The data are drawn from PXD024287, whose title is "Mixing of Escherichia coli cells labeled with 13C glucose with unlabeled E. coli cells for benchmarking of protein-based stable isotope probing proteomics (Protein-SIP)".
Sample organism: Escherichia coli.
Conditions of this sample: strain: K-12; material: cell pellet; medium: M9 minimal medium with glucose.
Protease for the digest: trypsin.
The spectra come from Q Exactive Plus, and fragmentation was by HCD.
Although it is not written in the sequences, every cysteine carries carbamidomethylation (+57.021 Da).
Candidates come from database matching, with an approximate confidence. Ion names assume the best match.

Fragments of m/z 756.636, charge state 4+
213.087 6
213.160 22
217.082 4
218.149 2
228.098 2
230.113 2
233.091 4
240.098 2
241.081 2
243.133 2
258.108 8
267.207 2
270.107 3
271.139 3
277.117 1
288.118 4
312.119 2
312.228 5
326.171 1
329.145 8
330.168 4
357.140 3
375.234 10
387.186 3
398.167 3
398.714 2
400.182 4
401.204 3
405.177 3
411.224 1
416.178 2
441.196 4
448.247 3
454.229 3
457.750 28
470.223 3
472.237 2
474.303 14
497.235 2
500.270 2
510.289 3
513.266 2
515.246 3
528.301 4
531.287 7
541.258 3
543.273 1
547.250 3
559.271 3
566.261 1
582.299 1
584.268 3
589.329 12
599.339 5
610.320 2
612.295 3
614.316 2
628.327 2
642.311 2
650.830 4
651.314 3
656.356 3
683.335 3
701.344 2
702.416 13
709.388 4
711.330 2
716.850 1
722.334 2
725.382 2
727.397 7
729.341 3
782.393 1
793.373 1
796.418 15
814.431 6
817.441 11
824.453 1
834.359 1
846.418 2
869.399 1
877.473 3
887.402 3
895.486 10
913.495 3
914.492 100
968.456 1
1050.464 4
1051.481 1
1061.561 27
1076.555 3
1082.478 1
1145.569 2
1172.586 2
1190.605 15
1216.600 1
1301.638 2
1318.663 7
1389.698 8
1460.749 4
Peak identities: 213.087 int. PD, 213.160 b2, 217.082 int. SE, 230.113 int. QE-CO, 240.098 int. QE-H2O, 243.133 int. EL, 258.108 int. QE, 270.107 int. SEA-H2O, 271.139 int. AAQ, 277.117 int. EF, 288.118 int. SEA, 312.228 b3, 326.171 int. PDL, 329.145 int. AQE, 330.168 int. SEL, 375.234 y3, 387.186 int. VSEA, 400.182 int. AAQE, 401.204 int. ASEL, 405.177 int. QEF, 441.196 int. PDLD, 457.750 y8^2, 474.303 y4, 510.289 b5-H2O, 528.301 b5, 531.287 y9^2, 589.329 y5, 599.339 b6, 650.830 y11-H2O^2, 656.356 b7, 702.416 y6, 709.388 b8-H2O, 727.397 b8, 796.418 b9-H2O, 814.431 b9, 817.441 y7, 895.486 b10-H2O, 913.495 b10, 914.492 y8, 1061.561 y9, 1076.555 b11, 1172.586 y10-H2O, 1190.605 y10, 1301.638 y11-NH3, 1318.663 y11, 1389.698 y12
First choice: VIVSEAGASVYSASELAAQEFPDLDVSLR
Confidence: 99%
Next best: none close
Modified residues: none | Calculated monoisotopic mass: 3022.5135 Da | Matched intensity: 78% | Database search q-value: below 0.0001 | Organism: Escherichia coli